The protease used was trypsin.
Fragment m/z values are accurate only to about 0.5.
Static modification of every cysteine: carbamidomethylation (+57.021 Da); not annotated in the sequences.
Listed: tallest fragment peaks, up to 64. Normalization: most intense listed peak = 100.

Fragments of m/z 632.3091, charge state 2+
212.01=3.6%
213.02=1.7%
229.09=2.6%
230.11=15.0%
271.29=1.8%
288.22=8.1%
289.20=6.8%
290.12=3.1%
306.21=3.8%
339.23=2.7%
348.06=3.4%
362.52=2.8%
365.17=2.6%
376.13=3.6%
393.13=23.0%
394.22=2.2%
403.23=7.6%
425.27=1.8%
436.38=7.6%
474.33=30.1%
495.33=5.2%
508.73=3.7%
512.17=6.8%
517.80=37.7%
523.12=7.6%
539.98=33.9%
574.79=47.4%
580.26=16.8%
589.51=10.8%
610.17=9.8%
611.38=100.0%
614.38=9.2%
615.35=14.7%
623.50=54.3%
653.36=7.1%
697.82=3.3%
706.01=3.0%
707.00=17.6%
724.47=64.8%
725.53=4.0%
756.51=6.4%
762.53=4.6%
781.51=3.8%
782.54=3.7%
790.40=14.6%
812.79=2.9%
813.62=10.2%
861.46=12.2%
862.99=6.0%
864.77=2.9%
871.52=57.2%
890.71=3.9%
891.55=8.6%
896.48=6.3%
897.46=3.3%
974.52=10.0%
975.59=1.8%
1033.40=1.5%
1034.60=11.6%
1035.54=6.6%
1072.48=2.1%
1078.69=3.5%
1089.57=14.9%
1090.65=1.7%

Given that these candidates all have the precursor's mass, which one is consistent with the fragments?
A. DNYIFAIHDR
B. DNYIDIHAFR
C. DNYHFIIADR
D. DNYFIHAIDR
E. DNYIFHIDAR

Answer: D, DNYFIHAIDR. Matching b and y ions: 15 for A, 8 for B, 13 for C, 20 for D and 13 for E.

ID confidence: confident, 99%
Fragment annotation: 230.11 is b2, 306.21 is y5^2+, 365.17 is a3, 376.13 is b3-NH3, 393.13 is b3, 394.22 is b3 iso1, 403.23 is y3, 436.38 is y7^2+, 474.33 is y4, 512.17 is a4, 517.80 is y8^2+, 574.79 is y9^2+, 611.38 is y5, 623.50 is parent-H2O^2+, 653.36 is b5, 724.47 is y6, 725.53 is y6 iso1, 790.40 is b6, 861.46 is b7, 871.52 is y7, 974.52 is b8, 975.59 is b8 iso1, 1034.60 is y8, 1035.54 is y8 iso1, 1072.48 is b9-NH3, 1089.57 is b9, 1090.65 is b9 iso1